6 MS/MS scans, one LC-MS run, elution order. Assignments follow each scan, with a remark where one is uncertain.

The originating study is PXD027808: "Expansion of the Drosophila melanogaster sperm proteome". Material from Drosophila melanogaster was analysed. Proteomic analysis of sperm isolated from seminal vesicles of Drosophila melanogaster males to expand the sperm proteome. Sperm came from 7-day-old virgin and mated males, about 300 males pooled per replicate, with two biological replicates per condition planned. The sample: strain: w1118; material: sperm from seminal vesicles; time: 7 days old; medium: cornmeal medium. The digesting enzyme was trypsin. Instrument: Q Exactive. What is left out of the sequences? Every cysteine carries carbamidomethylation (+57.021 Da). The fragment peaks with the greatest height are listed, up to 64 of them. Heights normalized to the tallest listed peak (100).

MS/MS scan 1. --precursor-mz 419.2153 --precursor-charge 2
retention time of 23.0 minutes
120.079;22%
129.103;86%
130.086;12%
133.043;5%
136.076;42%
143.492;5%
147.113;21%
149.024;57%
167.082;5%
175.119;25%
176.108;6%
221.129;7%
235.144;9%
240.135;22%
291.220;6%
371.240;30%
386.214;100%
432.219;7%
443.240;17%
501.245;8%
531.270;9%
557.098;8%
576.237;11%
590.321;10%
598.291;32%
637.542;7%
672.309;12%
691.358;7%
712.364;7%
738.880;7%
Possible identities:
1. [Gln->pyro-Glu]-QKPDPNR, 65%
Fragment matches:
120.079;22% = ?
129.103;86% = ?
130.086;12% = ?
133.043;5% = ?
136.076;42% = ?
143.492;5% = ?
147.113;21% = ?
149.024;57% = ?
167.082;5% = ?
175.119;25% = y1
176.108;6% = ?
221.129;7% = ?
235.144;9% = ?
240.135;22% = b2
291.220;6% = ?
371.240;30% = ?
386.214;100% = y3
432.219;7% = ?
443.240;17% = ?
501.245;8% = y4
531.270;9% = ?
557.098;8% = ?
576.237;11% = ?
590.321;10% = ?
598.291;32% = y5
637.542;7% = ?
672.309;12% = ?
691.358;7% = ?
712.364;7% = ?
738.880;7% = ?

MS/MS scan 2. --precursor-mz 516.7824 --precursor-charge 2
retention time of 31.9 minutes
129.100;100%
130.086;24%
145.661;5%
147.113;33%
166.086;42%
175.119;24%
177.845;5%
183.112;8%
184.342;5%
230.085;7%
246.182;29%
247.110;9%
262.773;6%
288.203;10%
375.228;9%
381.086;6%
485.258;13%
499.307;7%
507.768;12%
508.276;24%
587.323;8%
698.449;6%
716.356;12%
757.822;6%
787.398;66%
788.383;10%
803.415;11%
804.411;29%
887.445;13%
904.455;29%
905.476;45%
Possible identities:
1. KTADEIEVK, 90%
Fragment matches:
129.100;100% = ?
130.086;24% = y1-NH3
145.661;5% = ?
147.113;33% = y1
166.086;42% = ?
175.119;24% = ?
177.845;5% = ?
183.112;8% = ?
184.342;5% = ?
230.085;7% = ?
246.182;29% = y2
247.110;9% = ?
262.773;6% = ?
288.203;10% = ?
375.228;9% = y3
381.086;6% = ?
485.258;13% = ?
499.307;7% = ?
507.768;12% = precursor-H2O++
508.276;24% = precursor-NH3++
587.323;8% = ?
698.449;6% = ?
716.356;12% = ?
757.822;6% = ?
787.398;66% = b7
788.383;10% = ?
803.415;11% = y7
804.411;29% = ?
887.445;13% = y8-NH3
904.455;29% = y8
905.476;45% = ?

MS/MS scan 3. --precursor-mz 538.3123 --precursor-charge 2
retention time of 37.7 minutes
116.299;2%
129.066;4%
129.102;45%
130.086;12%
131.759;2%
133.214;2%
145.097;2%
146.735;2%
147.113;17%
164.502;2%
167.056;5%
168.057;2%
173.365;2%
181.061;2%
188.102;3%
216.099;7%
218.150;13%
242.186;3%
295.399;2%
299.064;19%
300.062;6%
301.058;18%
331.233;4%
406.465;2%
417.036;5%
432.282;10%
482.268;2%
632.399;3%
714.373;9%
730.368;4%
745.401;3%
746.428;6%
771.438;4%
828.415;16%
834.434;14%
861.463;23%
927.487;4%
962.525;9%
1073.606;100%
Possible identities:
1. IKNM[Oxidation]EIIAK, 90%
Fragment matches:
116.299;2% = ?
129.066;4% = ?
129.102;45% = y1-H2O
130.086;12% = y1-NH3
131.759;2% = ?
133.214;2% = ?
145.097;2% = ?
146.735;2% = ?
147.113;17% = y1
164.502;2% = ?
167.056;5% = ?
168.057;2% = ?
173.365;2% = ?
181.061;2% = ?
188.102;3% = ?
216.099;7% = ?
218.150;13% = y2
242.186;3% = b2
295.399;2% = ?
299.064;19% = ?
300.062;6% = ?
301.058;18% = ?
331.233;4% = y3
406.465;2% = ?
417.036;5% = ?
432.282;10% = ?
482.268;2% = ?
632.399;3% = ?
714.373;9% = ?
730.368;4% = ?
745.401;3% = b6
746.428;6% = ?
771.438;4% = ?
828.415;16% = ?
834.434;14% = y7
861.463;23% = ?
927.487;4% = ?
962.525;9% = y8
1073.606;100% = ?

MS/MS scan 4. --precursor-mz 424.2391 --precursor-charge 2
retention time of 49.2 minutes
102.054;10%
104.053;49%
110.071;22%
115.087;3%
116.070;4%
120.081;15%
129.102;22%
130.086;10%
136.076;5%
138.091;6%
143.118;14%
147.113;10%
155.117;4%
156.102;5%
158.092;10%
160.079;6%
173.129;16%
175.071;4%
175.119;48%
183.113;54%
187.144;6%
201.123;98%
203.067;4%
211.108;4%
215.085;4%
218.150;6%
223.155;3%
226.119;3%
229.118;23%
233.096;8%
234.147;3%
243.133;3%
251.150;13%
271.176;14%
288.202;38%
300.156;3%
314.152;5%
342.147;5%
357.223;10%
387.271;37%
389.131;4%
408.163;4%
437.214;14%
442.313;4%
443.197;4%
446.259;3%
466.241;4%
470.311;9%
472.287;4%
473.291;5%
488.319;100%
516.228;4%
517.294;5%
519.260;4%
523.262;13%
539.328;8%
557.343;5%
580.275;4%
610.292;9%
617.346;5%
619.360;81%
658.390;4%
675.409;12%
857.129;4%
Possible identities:
1. EVMTVLR, 90%
Fragment matches:
102.054;10% = a1
104.053;49% = imm. M
110.071;22% = ?
115.087;3% = ?
116.070;4% = ?
120.081;15% = ?
129.102;22% = ?
130.086;10% = ?
136.076;5% = ?
138.091;6% = ?
143.118;14% = ?
147.113;10% = ?
155.117;4% = ?
156.102;5% = ?
158.092;10% = y1-NH3
160.079;6% = ?
173.129;16% = ?
175.071;4% = ?
175.119;48% = y1
183.113;54% = ?
187.144;6% = ?
201.123;98% = a2
203.067;4% = ?
211.108;4% = b2-H2O
215.085;4% = MT-H2O internal
218.150;6% = ?
223.155;3% = ?
226.119;3% = ?
229.118;23% = b2
233.096;8% = MT internal
234.147;3% = ?
243.133;3% = ?
251.150;13% = ?
271.176;14% = y2-NH3
288.202;38% = y2
300.156;3% = ?
314.152;5% = ?
342.147;5% = b3-H2O
357.223;10% = ?
387.271;37% = y3
389.131;4% = ?
408.163;4% = ?
437.214;14% = ?
442.313;4% = ?
443.197;4% = b4-H2O
446.259;3% = ?
466.241;4% = ?
470.311;9% = y4-H2O
472.287;4% = ?
473.291;5% = ?
488.319;100% = y4
516.228;4% = ?
517.294;5% = ?
519.260;4% = ?
523.262;13% = ?
539.328;8% = ?
557.343;5% = ?
580.275;4% = ?
610.292;9% = ?
617.346;5% = ?
619.360;81% = y5
658.390;4% = ?
675.409;12% = ?
857.129;4% = ?

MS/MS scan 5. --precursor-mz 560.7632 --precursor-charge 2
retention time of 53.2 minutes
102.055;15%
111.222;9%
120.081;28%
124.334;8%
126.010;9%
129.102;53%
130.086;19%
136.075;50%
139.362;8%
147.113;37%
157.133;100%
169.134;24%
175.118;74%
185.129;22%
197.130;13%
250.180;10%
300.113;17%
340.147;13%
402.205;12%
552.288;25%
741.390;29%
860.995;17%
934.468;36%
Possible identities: not identified

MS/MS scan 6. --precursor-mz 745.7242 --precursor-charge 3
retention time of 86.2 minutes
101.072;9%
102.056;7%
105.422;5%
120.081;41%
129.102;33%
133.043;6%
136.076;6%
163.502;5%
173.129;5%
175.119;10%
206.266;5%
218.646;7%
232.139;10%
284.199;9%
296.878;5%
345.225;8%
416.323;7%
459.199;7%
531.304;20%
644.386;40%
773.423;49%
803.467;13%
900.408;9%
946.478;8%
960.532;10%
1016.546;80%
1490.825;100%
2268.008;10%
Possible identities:
1. VKFENTVQCLGSVELWLGR, 90%
Fragment matches:
101.072;9% = imm. Q
102.056;7% = imm. E
105.422;5% = ?
120.081;41% = imm. F
129.102;33% = ?
133.043;6% = imm. C(cam)
136.076;6% = ?
163.502;5% = ?
173.129;5% = ?
175.119;10% = y1
206.266;5% = ?
218.646;7% = ?
232.139;10% = y2
284.199;9% = ?
296.878;5% = ?
345.225;8% = y3
416.323;7% = ?
459.199;7% = QCLG internal
531.304;20% = y4
644.386;40% = y5
773.423;49% = y6
803.467;13% = ?
900.408;9% = ?
946.478;8% = ?
960.532;10% = ?
1016.546;80% = y9
1490.825;100% = ?
2268.008;10% = ?